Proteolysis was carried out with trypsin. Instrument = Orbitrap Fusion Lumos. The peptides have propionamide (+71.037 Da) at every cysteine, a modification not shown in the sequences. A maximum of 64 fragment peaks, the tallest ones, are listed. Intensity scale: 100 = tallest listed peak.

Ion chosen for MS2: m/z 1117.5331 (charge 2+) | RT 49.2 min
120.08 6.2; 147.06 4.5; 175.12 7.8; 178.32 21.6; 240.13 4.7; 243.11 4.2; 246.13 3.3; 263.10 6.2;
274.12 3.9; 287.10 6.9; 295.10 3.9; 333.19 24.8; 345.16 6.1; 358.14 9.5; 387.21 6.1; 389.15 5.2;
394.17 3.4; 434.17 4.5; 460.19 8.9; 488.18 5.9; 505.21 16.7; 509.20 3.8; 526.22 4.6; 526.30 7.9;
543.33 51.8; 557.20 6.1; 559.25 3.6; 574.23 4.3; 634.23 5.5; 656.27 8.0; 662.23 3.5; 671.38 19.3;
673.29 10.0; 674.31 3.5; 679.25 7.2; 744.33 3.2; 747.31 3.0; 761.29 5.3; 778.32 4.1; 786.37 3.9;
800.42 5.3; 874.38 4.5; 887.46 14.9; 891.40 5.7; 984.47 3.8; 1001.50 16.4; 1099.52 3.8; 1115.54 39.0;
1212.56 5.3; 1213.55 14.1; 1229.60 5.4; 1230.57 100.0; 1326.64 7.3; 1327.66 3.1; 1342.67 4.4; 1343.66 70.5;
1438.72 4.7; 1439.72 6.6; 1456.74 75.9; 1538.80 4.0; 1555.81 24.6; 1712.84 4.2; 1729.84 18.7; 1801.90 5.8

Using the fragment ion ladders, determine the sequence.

Precursor neutral mass is 2233.052 Da (m/z 1117.5331, charge state 2+).

Starting from water plus a proton (19.018), the y series reads from the C-terminus:
y1 175.12: +156.10 = R
y3 333.19: +158.07 = possibly A + S, or G + T (order not shown)
y5 543.33: +210.14 = possibly L/I + P (order not shown)
y6 671.38: +128.05 = Q
y7 800.42: +129.04 = E
y8 887.46: +87.04 = S
y9 1001.50: +114.04 = N
y10 1115.54: +114.04 = N
y11 1230.57: +115.03 = possibly D
y12 1343.66: +113.09 = L/I
y13 1456.74: +113.08 = L/I
y14 1555.81: +99.07 = V
y15 1729.84: +174.03 = C(+71.04)
Taking the last y ion from MH+ leaves 504.22 = a stretch that the mass alone does not identify

b ladder, starting at 1.007 for a proton, read from the N-terminus:
b2 263.10: +262.09 = possibly D + F, or M + M (order not shown)
b4 434.17: +171.07 = possibly G + N (order not shown)
b5 505.21: +71.04 = A
b6 679.25: +174.04 = C(+71.04)
b7 778.32: +99.07 = V
b8 891.40: +113.08 = L/I

That gives {262.09}{171.07}ACVLL{115.03}NNSEQ{210.14}{158.07}R; these steps do not settle the rest. L stands for leucine or isoleucine, which have the same mass.

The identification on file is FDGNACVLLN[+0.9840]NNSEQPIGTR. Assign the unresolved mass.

262.09 = FD (calculated 262.095)
171.07 = GN (calculated 171.064)
115.03 = N[+0.9840] (calculated 115.027)
210.14 = PI (calculated 210.137)
158.07 = GT (calculated 158.069)
The peptide's calculated mass is 2233.043 Da.

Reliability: 95%
Not ruled out: FDGNACVLLNN[+0.9840]NSEQPIGTR (confidence 5%)
Identified fragments (top candidate): immonium F (120.08) | y1 (175.12) | int(GNA) (243.11) | int(CV-CO) (246.13) | b2 (263.10) | int(CV) (274.12) | int(DGN) (287.10) | y3 (333.19) | int(ACV) (345.16) | int(DGNA) (358.14) | int(CVL) (387.21) | b4 (434.17) | b5-NH3 (488.18) | b5 (505.21) | y5-NH3 (526.30) | y5 (543.33) | b6-NH3 (662.23) | y6 (671.38) | b6 (679.25) | b7-NH3 (761.29) | b7 (778.32) | y7 (800.42) | b8-NH3 (874.38) | y8 (887.46) | b8 (891.40) | y9-NH3 (984.47) | y9 (1001.50) | y10 (1115.54) | y11-H2O (1212.56) | y11-NH3 (1213.55) | y11 (1230.57) | y12-NH3 (1326.64) | y12 (1343.66) | y13-H2O (1438.72) | y13-NH3 (1439.72) | y13 (1456.74) | y14-NH3 (1538.80) | y14 (1555.81) | y15-NH3 (1712.84) | y15 (1729.84)